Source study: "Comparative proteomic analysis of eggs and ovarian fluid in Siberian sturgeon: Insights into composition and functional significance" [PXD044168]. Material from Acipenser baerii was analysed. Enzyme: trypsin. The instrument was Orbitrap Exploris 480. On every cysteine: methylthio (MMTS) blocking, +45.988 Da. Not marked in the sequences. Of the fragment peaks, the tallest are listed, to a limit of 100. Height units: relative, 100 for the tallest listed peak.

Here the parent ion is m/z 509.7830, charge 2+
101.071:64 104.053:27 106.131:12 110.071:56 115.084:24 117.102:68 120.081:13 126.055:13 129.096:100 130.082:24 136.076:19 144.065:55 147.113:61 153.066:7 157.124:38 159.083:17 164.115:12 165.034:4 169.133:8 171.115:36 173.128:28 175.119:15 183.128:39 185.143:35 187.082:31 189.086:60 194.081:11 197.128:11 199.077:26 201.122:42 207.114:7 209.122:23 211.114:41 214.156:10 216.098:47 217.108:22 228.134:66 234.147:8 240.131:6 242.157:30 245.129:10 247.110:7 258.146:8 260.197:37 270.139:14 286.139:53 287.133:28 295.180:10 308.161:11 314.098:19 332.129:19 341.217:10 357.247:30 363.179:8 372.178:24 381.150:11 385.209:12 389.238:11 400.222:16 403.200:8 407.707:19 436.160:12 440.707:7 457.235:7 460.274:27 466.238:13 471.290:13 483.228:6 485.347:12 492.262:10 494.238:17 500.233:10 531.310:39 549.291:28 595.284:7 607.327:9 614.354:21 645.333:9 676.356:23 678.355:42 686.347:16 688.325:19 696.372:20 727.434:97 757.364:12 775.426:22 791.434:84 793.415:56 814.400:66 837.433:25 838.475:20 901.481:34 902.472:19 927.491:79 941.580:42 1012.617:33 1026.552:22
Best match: VQLM[Oxidation]AAELK (confidence 0.99)
Chemical formula: C44H79N11O14S; Precursor mass error: -1.4 ppm; Matched intensity: 25%; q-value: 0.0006; Protein: Vitellogenin (EOD39_12989, A0A662YPP2)
Interpreted peaks: 147.113: y1 | 260.197: y2 | 389.238: y3 | 460.274: y4 | 531.310: y5 | 678.355: y6 | 791.434: y7 | 228.134: b2 | 341.217: b3 | 614.354: y6-64 | 727.434: y7-64 | 901.481: y8-18 | 902.472: y8-17 | 101.071: Q immonium | 104.053: M immonium